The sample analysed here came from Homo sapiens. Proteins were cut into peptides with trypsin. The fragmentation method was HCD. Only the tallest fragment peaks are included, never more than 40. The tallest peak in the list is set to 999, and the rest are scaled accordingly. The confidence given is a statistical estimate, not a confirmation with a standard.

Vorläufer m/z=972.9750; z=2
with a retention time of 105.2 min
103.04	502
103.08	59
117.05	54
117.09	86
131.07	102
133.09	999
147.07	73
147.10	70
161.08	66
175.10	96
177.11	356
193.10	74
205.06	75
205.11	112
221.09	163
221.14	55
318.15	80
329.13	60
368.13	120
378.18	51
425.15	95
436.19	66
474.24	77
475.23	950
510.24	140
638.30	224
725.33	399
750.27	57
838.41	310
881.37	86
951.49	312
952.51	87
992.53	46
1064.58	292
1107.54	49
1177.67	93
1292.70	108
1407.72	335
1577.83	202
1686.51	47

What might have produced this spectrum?
#1 GYM[Oxidation]GLDDILLLSYPC[Carbamidomethyl]AK, probability 0.99

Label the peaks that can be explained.
193.10 a2
205.06 int. M[Oxidation]G
221.09 b2
318.15 int. M[Oxidation]GL
329.13 int. PC[Carbamidomethyl]A
368.13 b3
378.18 y3
425.15 b4
474.24 b5-CH4SO
475.23 y4
638.30 y5
725.33 y6
750.27 b7-H2O
838.41 y7
881.37 b8
951.49 y8
1064.58 y9
1107.54 b10
1177.67 y10
1292.70 y11
1407.72 y12
1577.83 y14

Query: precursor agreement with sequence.
Compared with the calculated m/z (972.9759), the error amounts to -0.9 ppm.

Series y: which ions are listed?
y3, y4, y5, y6, y7, y8, y9, y10, y11, y12 and y14.

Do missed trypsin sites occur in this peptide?
Zero.